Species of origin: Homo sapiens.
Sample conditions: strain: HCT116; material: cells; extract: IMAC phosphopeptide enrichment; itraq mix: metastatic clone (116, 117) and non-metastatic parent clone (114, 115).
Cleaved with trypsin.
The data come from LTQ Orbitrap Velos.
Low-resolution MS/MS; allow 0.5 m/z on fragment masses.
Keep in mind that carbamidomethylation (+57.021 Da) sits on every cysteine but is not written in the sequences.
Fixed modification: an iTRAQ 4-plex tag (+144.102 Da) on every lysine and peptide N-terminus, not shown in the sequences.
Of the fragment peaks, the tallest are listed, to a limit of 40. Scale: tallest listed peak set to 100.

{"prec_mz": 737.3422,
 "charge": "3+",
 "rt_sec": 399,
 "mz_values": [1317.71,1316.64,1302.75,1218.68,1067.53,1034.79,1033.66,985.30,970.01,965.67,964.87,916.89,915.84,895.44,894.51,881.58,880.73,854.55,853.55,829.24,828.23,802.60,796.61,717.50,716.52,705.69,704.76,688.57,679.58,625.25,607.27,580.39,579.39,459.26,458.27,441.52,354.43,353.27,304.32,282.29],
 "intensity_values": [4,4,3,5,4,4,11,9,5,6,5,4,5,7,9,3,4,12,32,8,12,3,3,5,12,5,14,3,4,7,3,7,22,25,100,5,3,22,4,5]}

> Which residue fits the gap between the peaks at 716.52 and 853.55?
For a gap of 137.03, the match is histidine (H), with residue mass 137.06.

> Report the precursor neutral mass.
It comes to 2209.005 Da, via (m/z − 1.00728) × 3.

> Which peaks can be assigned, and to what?
- 458.27: y4
- 853.55: b6
- 459.26: y4 13C
- 579.39: b4
- 353.27: b2
- 704.76: precursor-H3PO4³⁺
- 854.55: b6 13C
- 828.23: b14-H3PO4²⁺
- 716.52: b5
- 894.51: y7
- 580.39: b4 13C
- 895.44: y7 13C
- 625.25: y5
- 282.29: b1
- 717.50: b5 13C
- 964.87: y17²⁺
- 304.32: y2
- 1316.64: b11
- 354.43: b2 13C
- 796.61: y7-H3PO4
- 607.27: y5-H2O

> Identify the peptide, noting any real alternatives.
HAPEHHPGHGDRLS(+79.97)PGER [0.99]

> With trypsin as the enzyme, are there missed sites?
1 (after R12).